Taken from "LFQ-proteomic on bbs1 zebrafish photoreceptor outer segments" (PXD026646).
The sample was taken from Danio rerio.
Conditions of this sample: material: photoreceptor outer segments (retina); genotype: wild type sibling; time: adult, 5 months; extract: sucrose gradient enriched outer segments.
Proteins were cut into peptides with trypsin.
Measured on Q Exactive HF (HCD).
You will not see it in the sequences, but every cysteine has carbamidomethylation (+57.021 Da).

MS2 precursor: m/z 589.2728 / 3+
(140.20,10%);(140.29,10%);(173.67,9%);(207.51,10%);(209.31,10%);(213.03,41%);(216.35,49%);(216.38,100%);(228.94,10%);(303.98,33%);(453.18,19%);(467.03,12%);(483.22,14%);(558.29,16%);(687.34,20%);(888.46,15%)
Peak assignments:
558.29 → y4
687.34 → y5
453.18 → b4
Candidate peptides:
- EHEGPQSNTVEFYTK	weak, 60%
Neutral mass: 1764.797 Da